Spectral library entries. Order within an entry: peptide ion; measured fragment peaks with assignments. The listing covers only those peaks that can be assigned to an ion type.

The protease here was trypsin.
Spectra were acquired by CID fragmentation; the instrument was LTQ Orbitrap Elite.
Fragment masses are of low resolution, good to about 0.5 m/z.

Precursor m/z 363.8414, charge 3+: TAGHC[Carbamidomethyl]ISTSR
145.1 Th, 9.2 [a(2)]
173.0 Th, 7.7 [b(2)]
175.1 Th, 2.9 [y(1)]
262.1 Th, 2.8 [y(2)]
306.7 Th, 31.7 [y(8)+++]
450.3 Th, 22.4 [y(4)]
451.2 Th, 5.1 [y(4) isotope]
459.4 Th, 100.0 [y(8)++]
494.9 Th, 34.6 [y(9)++]
Probability: 95%

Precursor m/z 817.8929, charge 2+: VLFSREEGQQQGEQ
333.1 Th, 17.3 [y(3)]
443.2 Th, 23.7 [y(4)-H2O]
461.2 Th, 36.2 [y(4)]
571.3 Th, 19.7 [y(5)-H2O]
572.2 Th, 28.8 [y(5)-NH3]
589.3 Th, 44.7 [y(5)]
590.2 Th, 17.8 [y(5) isotope]
603.3 Th, 20.0 [b(5)]
629.5 Th, 14.5 [y(11)-H2O++]
717.4 Th, 13.7 [y(6)]
732.5 Th, 35.2 [b(6)]
733.5 Th, 20.7 [b(6) isotope]
745.2 Th, 87.5 [b(13)++]
757.3 Th, 22.2 [y(7)-NH3]
774.3 Th, 45.3 [y(7)]
861.5 Th, 100.0 [b(7)]
903.4 Th, 15.2 [y(8)]
904.5 Th, 10.7 [y(8) isotope]
918.5 Th, 19.2 [b(8)]
1046.5 Th, 89.3 [b(9)]
1174.6 Th, 50.6 [b(10)]
1302.7 Th, 39.9 [b(11)]
1359.7 Th, 16.4 [b(12)]
1488.7 Th, 14.7 [b(13)]
Probability: 99%